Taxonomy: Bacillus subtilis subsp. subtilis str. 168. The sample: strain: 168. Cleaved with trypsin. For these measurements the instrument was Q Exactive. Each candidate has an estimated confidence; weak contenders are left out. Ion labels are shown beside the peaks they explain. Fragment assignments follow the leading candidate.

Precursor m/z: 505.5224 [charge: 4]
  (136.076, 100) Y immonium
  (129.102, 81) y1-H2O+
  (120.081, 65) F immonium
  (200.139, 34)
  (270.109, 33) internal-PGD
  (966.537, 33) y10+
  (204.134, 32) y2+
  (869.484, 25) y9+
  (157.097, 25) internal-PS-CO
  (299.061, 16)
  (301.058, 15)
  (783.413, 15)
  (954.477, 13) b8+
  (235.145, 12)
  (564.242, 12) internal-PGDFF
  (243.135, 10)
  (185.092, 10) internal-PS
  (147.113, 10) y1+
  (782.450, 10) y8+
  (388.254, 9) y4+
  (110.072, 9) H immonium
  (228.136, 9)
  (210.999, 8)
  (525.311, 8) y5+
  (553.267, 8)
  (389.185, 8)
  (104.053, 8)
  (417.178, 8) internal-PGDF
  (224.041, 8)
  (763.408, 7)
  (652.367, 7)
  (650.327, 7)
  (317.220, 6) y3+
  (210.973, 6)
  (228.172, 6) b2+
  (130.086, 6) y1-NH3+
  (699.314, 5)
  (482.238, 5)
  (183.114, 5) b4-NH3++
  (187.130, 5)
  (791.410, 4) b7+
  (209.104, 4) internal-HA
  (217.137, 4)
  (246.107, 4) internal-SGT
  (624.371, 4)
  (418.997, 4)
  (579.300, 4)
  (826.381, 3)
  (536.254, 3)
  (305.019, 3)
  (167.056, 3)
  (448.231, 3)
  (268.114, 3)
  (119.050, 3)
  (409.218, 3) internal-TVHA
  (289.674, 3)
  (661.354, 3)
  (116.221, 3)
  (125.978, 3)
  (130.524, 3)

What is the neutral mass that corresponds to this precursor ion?
The neutral mass is 2018.060 Da, from (m/z − 1.00728) × 4.

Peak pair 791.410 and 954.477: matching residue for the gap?
The distance between the peaks is 163.067, which fits the residue mass of tyrosine (Y), 163.063.

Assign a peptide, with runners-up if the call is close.
VKPGDFFYVPSGTVHAIGK, 0.99

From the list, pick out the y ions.
y1, y2, y3, y4, y5, y8, y9 and y10.

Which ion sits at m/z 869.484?
At m/z 869.484 the ion is y9+, which denotes the last 9 residues (SGTVHAIGK), charge 1+.